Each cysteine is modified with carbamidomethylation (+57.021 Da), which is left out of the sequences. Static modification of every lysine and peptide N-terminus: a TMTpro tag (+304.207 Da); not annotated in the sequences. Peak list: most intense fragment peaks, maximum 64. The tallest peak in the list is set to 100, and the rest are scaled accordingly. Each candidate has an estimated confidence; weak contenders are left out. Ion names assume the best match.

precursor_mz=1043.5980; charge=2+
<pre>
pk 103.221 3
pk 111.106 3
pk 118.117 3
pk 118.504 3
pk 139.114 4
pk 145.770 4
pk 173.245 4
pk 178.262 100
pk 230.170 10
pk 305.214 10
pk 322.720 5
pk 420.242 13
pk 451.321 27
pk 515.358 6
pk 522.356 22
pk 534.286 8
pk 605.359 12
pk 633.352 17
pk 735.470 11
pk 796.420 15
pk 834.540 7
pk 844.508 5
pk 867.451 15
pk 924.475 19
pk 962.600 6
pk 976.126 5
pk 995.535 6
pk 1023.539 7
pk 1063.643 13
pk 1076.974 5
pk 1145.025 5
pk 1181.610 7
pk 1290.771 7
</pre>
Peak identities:
ion	m/z
y1	451.321
y2	522.356
y4	735.470
y5	834.540
y7	962.600
y8	1063.643
y11	1290.771
b1	420.242
b2	534.286
b3	633.352
b4	796.420
b5	867.451
b6	924.475
b7	1023.539
b9	1181.610
a3	605.359
intact tag	305.214
Matches: {"DNVYAGVTGAVNVAK": 0.99}
Modified residues: only the fixed ones | Chemical formula: C80[13C]14H154N20[15N]4O28 | Theoretical neutral mass: 2085.1715 Da | Bond coverage: 13 of 14 | Observed mass: 2085.181 Da | Residues whose order the peaks leave open: N12-V13

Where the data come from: Organism(s): Mus musculus. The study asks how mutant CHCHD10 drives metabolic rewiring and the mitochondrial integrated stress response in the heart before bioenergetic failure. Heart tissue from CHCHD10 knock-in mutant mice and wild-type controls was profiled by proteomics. Experimental condition: material: heart. The proteins underwent trypsin digestion. Mass spectrometer: Orbitrap Fusion Lumos. Fragmentation method: HCD.